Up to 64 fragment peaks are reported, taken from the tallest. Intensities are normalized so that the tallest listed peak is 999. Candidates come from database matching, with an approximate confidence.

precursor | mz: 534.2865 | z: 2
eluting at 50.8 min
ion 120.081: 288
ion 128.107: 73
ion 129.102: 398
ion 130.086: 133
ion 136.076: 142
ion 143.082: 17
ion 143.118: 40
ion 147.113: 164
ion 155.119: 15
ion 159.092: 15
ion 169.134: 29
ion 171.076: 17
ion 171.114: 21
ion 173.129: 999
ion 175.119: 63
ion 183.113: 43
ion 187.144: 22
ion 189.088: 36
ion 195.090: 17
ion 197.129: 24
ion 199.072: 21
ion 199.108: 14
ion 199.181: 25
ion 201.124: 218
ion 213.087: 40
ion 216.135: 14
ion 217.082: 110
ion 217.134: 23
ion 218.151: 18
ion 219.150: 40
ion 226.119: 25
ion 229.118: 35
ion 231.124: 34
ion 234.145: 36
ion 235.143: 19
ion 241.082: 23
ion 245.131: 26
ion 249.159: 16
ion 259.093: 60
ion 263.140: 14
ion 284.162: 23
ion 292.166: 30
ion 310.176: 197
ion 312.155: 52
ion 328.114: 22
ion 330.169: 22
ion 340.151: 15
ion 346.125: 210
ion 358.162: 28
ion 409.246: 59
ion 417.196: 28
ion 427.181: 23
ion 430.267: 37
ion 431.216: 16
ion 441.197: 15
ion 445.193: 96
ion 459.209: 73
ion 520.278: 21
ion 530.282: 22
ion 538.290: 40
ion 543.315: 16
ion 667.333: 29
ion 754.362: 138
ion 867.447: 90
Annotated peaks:
- 129.102: y1-H2O
- 130.086: y1-NH3
- 136.076: imm. Y
- 147.113: y1
- 173.129: a2
- 183.113: b2-H2O
- 189.088: internal SE-CO
- 199.072: internal SE-H2O
- 201.124: b2
- 217.082: internal SE
- 229.118: internal EV
- 235.143: internal VY-CO
- 241.082: internal EE-H2O
- 259.093: internal EE
- 263.140: internal VY
- 292.166: y2-H2O
- 310.176: y2
- 312.155: internal ISE-H2O
- 328.114: internal SEE-H2O
- 330.169: internal ISE
- 340.151: internal EEV-H2O
- 346.125: internal SEE
- 358.162: internal EEV
- 409.246: y3
- 445.193: internal SEEV
- 459.209: internal ISEE
- 520.278: y4-H2O
- 530.282: b5
- 538.290: y4
- 667.333: y5
- 754.362: y6
- 867.447: y7
Match: SIISEEVYK (99%)
Mods: none; Error: +3.6 ppm; Explained intensity: 76%; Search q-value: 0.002; Species: Treponema denticola

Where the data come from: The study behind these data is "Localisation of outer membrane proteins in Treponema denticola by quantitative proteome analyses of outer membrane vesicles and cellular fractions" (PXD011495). In terms of species, the sample is from Treponema denticola ATCC 35405. Recorded for this sample: strain: ATCC 35405. The digesting enzyme was trypsin. Fragmentation: HCD; instrument: Q Exactive.